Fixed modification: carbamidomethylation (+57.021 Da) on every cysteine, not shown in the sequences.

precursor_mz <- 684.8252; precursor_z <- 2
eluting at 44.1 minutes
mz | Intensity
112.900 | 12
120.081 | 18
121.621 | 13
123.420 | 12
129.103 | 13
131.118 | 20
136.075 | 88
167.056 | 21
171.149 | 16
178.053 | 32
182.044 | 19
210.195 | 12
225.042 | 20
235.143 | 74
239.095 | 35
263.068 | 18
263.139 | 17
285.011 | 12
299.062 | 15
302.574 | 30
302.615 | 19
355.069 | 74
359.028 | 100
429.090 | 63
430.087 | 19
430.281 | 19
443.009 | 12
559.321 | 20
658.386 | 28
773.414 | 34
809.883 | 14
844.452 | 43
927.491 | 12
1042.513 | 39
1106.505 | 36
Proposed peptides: {"YVDM(ox)ADVEAIAR": 0.99}
Mods: oxidation on M4
Monoisotopic mass: 1367.6391 Da
Matched intensity: 40%
Bond coverage: 6 of 11
Protein match: Eisosome protein 1 (ASPBRDRAFT_45014, A0A1L9UGF9)
Residues: 428-439
Species: Aspergillus brasiliensis
Order not shown by the fragments: Y1-V2, D3-M4, A9-R12
Fragment annotation: 430.281 (y4), 559.321 (y5), 658.386 (y6), 773.414 (y7), 844.452 (y8), 1106.505 (y10), 263.139 (b2), 927.491 (y9-CH4SO), 1042.513 (y10-CH4SO), 235.143 (a2), 136.075 (immonium Y)

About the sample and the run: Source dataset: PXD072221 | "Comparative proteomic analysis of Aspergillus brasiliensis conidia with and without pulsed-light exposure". Source species: Aspergillus brasiliensis CBS 101740. The sample: strain: CBS 101740; material: conidia; treatment: untreated control; dose: 0 J/cm2. For digestion, trypsin was used. Instrument: Q Exactive HF.